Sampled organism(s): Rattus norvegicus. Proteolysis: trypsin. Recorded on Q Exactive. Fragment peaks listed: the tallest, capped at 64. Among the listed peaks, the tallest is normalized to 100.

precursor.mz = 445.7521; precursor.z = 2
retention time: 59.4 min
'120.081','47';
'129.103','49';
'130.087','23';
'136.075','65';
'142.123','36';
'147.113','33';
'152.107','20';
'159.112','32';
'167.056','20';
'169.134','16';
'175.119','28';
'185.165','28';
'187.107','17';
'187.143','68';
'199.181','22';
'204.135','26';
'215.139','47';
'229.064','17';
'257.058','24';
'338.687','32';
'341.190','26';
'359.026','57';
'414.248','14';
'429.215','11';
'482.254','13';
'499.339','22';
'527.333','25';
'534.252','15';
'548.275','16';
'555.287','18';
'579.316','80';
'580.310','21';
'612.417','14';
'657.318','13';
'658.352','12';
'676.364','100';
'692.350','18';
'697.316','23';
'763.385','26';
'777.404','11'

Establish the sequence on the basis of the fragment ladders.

Neutral mass 889.490 Da (precursor m/z 445.7521, 2+).

In the y series, reading runs from the C-terminus and begins at water plus a proton (19.018):
y1 147.113: +128.095 = K
y ion 482.254: +335.141 = a gap of unknown composition
y ion 579.316: +97.062 = P
y ion 676.364: +97.048 = P
y ion 777.404: +101.040 = T
What remains between the final y ion and the whole peptide (MH+)? 113.09 = L/I

Reading, N- to C-terminus: LTPP<335.141>K (unresolved stretches are given as masses). L is written for L/I.

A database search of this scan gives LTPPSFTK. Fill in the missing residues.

SFT weighs 335.148, for the gap of 335.141.
The peptide's calculated mass is 889.491 Da.

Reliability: 99%
Assigned peaks:
y6: 676.36
y5: 579.32
a2: 187.14
y1-H2O: 129.10
F immonium: 120.08
b2: 215.14
y1: 147.11
y6^2: 338.69
y1-NH3: 130.09
y4: 482.25
y6-H2O: 658.35
PPSF internal: 429.22
y7: 777.40